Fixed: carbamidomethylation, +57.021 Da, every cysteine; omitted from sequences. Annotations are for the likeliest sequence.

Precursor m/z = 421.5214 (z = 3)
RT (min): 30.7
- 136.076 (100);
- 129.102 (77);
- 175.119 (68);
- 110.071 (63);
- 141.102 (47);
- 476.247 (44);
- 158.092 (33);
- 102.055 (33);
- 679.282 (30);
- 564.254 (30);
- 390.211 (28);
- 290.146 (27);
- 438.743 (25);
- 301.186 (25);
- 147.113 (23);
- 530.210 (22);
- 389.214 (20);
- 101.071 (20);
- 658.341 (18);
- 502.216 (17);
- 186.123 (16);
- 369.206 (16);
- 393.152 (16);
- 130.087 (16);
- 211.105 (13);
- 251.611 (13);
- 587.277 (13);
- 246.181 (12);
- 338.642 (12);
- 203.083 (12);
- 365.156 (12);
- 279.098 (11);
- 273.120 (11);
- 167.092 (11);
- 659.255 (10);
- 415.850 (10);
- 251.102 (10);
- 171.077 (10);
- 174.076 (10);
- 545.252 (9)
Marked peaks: immonium Q = 101.071; immonium E = 102.055; immonium H = 110.071; y1-NH3 = 158.092; y1 = 175.119; y2-NH3 = 273.120; y2 = 290.146; a4 = 365.156; y3 = 389.214; b4 = 393.152; prec-NH3^3+ = 415.850; y4 = 476.247; a5 = 502.216; b5 = 530.210; y5-NH3 = 587.277; b6 = 659.255
Candidate: (pyro)-QGSHHEQSVDR
How sure: high
Modified residues: cyclisation to pyroglutamate on the N-terminus
Molecular formula: C50H75N19O20
Calculated mass: 1261.5436 Da
Share of listed intensity explained: 42%
Protein: Filaggrin (FLG, P20930)
Observed mass: 1261.542 Da
Residues whose order the peaks leave open: Q1-H4

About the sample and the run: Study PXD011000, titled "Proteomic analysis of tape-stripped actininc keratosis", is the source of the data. organism=Homo sapiens. Recorded for this sample: material: skin stratum corneum (tape strip); clinical group: actinic keratosis lesion. Digestion: trypsin. Tandem mass spectra were obtained on Q Exactive by means of HCD fragmentation.